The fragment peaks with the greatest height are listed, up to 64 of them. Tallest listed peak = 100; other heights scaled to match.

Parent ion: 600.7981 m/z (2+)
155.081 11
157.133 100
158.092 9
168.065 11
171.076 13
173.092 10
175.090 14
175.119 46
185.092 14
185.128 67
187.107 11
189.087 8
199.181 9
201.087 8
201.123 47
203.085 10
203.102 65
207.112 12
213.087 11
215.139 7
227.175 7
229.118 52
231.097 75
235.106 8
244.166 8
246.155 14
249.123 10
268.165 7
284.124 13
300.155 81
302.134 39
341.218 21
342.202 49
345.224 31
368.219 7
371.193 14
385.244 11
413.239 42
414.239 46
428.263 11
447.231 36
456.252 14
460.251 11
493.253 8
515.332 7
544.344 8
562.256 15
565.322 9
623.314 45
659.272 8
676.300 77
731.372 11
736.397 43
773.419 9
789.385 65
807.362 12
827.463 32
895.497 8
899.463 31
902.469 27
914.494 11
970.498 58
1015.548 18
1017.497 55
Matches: {"TEAYIYDAVR": "99%"}
Intensity explained: 29% | Bond coverage: 7 of 9 | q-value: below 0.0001 | Organism: Ruegeria pomeroyi | Order not shown by the fragments: T1-E2, A8-V9
Fragment assignments: 175.119 -> y1 | 345.224 -> y3 | 460.251 -> y4 | 623.314 -> y5 | 736.397 -> y6 | 899.463 -> y7 | 970.498 -> y8 | 231.097 -> b2 | 302.134 -> b3 | 158.092 -> y1-NH3 | 213.087 -> b2-H2O | 284.124 -> b3-H2O | 203.102 -> a2

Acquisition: Species listed for the study: Alteromonas macleodii and Ruegeria pomeroyi DSS-3. Experimental condition: strain: DSS-3; material: cells; medium: glucose + acetate. The protein sample was treated with trypsin for digestion. Instrument: Orbitrap Fusion.